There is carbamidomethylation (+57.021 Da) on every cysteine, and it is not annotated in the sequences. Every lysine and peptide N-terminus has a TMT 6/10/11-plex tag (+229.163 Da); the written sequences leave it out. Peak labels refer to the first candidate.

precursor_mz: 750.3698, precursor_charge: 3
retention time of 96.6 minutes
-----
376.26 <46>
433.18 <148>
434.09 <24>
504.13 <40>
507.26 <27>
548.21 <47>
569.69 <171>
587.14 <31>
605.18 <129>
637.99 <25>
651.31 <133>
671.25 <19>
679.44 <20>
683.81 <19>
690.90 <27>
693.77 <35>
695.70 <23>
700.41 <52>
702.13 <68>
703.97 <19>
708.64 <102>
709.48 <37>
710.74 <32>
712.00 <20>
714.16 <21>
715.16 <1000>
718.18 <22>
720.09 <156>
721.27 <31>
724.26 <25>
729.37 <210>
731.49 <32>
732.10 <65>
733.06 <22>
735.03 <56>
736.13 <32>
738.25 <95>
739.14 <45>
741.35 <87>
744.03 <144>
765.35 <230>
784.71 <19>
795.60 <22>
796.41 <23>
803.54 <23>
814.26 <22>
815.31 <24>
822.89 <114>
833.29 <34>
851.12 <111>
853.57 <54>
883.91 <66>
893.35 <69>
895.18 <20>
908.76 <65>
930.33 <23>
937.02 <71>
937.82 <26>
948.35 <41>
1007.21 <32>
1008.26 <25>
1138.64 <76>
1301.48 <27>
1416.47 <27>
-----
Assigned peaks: 376.26 is y(1)+ +K, 433.18 is y(2)+ +G, 548.21 is y(3)+ +D, 605.18 is y(4)+ +G, 720.09 is y(5)+ +D, 833.29 is y(6)+ +L, 948.35 is y(7)+ +D, 1138.64 is b(7)+, 569.69 is b(7)++, 1301.48 is b(8)+ +Y, 651.31 is b(8)++, 1416.47 is b(9)+ +D, 708.64 is b(9)++, 765.35 is b(10)++ +L, 822.89 is b(11)++ +D, 851.12 is b(12)++ +G, 815.31 is y(6)-H2O+, 434.09 is y(2)+ isotope, 721.27 is y(5)+ isotope
Potential peptides:
#1 LNWAYNM(+15.99)YDLDGDGK | highly likely
Calculated mass: 2248.0876 Da | Precursor error: -0.0 ppm | Explained intensity: 36% | Bonds covered: 8 of 14

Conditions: Taxon: Mus musculus. Enzyme used for proteolysis: trypsin. Fragmentation | CID. Low-resolution MS/MS; allow 0.5 m/z on fragment masses.